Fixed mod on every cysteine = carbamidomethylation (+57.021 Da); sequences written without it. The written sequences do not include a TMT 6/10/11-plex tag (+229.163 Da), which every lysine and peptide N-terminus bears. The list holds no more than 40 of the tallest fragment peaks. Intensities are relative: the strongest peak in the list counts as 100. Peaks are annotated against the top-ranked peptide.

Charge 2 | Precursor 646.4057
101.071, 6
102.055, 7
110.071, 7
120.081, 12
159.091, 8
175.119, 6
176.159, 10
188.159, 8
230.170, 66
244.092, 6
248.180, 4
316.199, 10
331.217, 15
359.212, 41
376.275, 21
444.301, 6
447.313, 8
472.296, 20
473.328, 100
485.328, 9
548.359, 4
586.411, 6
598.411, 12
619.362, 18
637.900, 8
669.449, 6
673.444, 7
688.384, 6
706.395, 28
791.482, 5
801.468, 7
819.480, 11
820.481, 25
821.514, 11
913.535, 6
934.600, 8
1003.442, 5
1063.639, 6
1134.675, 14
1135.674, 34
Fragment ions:
- y1 +K, 376.275
- y2 +P, 473.328
- y3 +I, 586.411
- y4 +S, 673.444
- b1 +E, 359.212
- b2 +L, 472.296
- b3 +F, 619.362
- b4 +S, 706.395
- b5 +I, 819.480
- b4-H2O, 688.384
- b5-H2O, 801.468
- a1, 331.217
- a2, 444.301
- a5, 791.482
- Imm-E, 102.055
- Imm-F, 120.081
- intact tag, 230.170
Call: ELFSIPK
Est. probability: 0.99
Calculated monoisotopic mass: 1290.7953 Da
Precursor error: +1.2 ppm
Intensity explained: 63%
Bonds covered: 6 of 6
Source protein: phosphoenolpyruvate carboxykinase (GTP) (NEMVEDRAFT_v1g166171, A7S417)
Species: Nematostella vectensis
Precursor neutral mass: 1290.797 Da
Order not shown by the fragments: none

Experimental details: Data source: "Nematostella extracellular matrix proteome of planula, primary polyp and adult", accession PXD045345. Organism of origin: Nematostella vectensis. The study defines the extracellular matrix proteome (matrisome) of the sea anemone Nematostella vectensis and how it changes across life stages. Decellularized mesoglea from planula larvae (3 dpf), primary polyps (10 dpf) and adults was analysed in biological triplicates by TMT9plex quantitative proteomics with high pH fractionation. The sample: material: decellularized mesoglea (extracellular matrix). Digested with trypsin. The mass spectrometer used for acquisition was Q Exactive.